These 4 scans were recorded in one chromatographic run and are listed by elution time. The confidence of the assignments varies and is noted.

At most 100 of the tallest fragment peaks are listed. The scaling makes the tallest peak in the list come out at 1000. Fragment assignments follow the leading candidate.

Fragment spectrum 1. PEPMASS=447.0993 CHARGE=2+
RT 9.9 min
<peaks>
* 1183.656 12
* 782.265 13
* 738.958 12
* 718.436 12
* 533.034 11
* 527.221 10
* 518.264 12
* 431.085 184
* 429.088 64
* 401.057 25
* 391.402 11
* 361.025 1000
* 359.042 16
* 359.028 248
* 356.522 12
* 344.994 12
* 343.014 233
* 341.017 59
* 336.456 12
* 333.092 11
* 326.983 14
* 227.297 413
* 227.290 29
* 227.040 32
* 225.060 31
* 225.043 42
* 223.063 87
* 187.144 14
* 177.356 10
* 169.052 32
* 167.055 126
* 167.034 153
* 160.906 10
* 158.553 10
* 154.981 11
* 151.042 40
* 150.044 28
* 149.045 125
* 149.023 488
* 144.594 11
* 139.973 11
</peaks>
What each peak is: no assignments
Top hit: not identified

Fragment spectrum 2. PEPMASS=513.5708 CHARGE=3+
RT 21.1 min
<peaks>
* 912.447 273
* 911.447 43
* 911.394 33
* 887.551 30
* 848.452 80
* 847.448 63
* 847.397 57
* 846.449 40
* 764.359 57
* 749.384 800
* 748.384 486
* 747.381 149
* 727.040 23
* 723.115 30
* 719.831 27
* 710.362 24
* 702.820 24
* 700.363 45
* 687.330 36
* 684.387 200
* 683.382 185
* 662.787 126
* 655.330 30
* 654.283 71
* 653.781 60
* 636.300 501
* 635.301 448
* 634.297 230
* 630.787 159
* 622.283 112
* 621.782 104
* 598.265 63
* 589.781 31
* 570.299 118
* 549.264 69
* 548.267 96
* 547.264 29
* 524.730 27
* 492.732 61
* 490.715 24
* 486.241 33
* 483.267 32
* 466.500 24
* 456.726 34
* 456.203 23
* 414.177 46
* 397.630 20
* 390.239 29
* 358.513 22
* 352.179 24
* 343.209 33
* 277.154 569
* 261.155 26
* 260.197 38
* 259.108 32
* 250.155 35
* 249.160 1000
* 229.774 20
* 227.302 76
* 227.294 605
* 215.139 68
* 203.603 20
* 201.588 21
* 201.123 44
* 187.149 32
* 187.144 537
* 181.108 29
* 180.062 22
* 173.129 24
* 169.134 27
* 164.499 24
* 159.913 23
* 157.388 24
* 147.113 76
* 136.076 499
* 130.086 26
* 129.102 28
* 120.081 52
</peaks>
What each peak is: 187.144: a2+; 630.787: y11-CH4SO++; 662.787: y11++; 147.113: y1+; 654.283: y11-H2O++ isotope; 215.139: b2+; 598.265: y10++; 492.732: y9-CH4SO++; 653.781: y11-H2O++; 847.397: y8-CH4SO+; 764.359: y7+; 120.081: imm F; 700.363: y7-CH4SO+; 260.197: y2+; 911.394: y8+; 129.102: y1-H2O+; 524.730: y9++; 130.086: y1-NH3+; 456.203: y8++
Top hit: TIEFHM(ox)GGNM(ox)ELK (confidence 90%)
Formula: C65H103N17O22S2; Residues the ladder does not order: T1-I2, G7-E11

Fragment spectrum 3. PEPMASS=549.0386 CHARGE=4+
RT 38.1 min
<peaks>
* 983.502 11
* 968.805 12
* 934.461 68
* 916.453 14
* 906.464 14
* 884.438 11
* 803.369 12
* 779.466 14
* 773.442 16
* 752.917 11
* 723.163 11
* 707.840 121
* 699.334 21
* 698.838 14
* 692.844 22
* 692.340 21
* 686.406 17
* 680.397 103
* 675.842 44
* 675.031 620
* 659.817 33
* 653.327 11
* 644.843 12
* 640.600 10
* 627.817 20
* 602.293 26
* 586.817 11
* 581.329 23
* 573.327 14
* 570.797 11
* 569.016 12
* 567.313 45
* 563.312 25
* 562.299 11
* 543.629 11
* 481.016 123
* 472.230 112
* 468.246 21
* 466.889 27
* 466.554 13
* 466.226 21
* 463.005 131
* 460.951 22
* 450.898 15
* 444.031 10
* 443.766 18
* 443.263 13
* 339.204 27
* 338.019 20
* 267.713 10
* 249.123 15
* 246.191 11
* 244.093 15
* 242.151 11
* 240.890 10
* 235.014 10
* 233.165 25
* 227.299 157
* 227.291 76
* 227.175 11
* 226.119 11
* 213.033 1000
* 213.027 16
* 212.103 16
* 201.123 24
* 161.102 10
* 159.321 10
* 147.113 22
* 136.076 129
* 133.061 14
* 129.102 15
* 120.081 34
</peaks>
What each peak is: 707.840: y12++; 472.230: y12+++; 680.397: b6+; 567.313: b5+; 675.842: y12-CH4SO++; 602.293: y10++; 147.113: y1+; 699.334: y12-NH3++; 129.102: y1-H2O+; 698.838: y12-H2O++; 779.466: b7+
Top hit: VPQLEIVPNSAEERLHSM(ox)K (confidence 90%)
Formula: C94H157N27O31S; Residues the ladder does not order: V1-E5, P8-N9, S10-M18

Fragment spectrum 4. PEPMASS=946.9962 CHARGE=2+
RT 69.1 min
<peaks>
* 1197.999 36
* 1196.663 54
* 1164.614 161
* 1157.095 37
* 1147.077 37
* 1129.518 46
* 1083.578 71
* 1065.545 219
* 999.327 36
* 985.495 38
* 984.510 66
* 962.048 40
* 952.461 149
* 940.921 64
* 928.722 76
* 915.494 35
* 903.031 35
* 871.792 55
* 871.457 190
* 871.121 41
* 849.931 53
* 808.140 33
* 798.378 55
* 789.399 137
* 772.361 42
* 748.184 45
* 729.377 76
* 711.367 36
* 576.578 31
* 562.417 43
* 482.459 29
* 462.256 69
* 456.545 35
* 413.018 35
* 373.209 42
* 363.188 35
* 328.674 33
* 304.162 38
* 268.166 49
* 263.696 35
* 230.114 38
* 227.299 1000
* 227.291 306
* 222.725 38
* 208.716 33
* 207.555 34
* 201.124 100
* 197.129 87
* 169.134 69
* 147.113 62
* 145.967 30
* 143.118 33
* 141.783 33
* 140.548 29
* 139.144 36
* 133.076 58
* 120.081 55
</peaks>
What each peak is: 1065.545: y9+; 1164.614: y10+; 952.461: y8+; 789.399: y7+; 201.124: b2+; 729.377: b7+; 147.113: y1+; 711.367: b7-H2O+
Top hit: SLGETQLVLYGDVEELK (confidence 90%)
Formula: C84H137N19O30; Residues the ladder does not order: S1-L2, G3-L7, G11-L16

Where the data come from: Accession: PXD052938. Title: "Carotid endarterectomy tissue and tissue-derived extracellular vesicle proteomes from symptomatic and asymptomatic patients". Species of origin: Homo sapiens. Tissue was pulverised and extracted in RIPA buffer. EVs were isolated by collagenase digestion, size exclusion chromatography and density gradient ultracentrifugation. Digestion used the PreOmics iST kit (Lys-C/trypsin). Label-free LC-MS/MS was run on an Orbitrap Exploris 480. Digestion: trypsin. Setup: Orbitrap Exploris 480, HCD.